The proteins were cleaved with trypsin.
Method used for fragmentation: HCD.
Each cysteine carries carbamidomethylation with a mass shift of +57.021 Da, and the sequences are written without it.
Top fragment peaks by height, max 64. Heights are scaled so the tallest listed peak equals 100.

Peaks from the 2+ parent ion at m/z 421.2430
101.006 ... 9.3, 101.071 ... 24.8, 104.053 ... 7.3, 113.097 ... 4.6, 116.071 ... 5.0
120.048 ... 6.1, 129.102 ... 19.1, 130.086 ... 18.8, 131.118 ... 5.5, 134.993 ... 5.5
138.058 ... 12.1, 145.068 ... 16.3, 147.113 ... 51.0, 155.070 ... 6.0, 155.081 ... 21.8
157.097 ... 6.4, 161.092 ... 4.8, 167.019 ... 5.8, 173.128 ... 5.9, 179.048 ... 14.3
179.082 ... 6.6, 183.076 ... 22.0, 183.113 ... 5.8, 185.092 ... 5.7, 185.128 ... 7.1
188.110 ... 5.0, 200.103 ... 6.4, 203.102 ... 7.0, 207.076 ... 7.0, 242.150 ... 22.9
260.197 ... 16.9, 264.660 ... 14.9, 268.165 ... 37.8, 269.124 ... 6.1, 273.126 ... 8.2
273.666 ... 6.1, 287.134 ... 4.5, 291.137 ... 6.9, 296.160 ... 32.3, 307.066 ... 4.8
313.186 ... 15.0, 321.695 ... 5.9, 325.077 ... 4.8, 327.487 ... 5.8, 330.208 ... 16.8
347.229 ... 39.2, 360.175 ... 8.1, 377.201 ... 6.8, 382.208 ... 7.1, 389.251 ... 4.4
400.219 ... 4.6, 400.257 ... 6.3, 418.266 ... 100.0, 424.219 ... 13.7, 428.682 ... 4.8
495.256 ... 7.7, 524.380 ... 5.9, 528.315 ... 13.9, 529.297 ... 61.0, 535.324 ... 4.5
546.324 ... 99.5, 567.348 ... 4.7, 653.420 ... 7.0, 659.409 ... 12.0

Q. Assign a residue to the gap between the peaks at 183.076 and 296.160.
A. The distance between the peaks is 113.084, which fits the residue mass of leucine or isoleucine (L/I), 113.084.

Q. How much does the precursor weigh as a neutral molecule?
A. 840.471 Da. Working: subtract the proton mass 1.00728 from the m/z, then multiply by 2.

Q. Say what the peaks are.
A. y4 418.27 | y5 546.32 | y5-NH3 529.30 | y1 147.11 | y3 347.23 | a3 268.17 | b3 296.16 | immonium Q 101.07 | internal-IQ 242.15 | b2 183.08 | a2 155.08 | y1-H2O 129.10 | y1-NH3 130.09 | y2 260.20 | y6 2+ 330.21 | internal-AIQ 313.19 | y5-H2O 2+ 264.66 | y5-H2O 528.32 | b4 424.22 | y6 659.41 | b5 495.26 | internal-AI 185.13 | internal-QA 200.10 | y4-H2O 400.26 | internal-QAS-H2O 269.12 | y5 2+ 273.67 | y6-NH3 2+ 321.70 | internal-IQAS 400.22 | internal-QAS 287.13

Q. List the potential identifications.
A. (pyro)-QAIQASIK, 99%

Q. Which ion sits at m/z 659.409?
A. It is y6 at m/z 659.409: the last 6 residues (IQASIK), charge 1+.

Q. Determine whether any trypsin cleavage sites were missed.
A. No, none.

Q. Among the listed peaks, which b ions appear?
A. b2, b3, b4 and b5.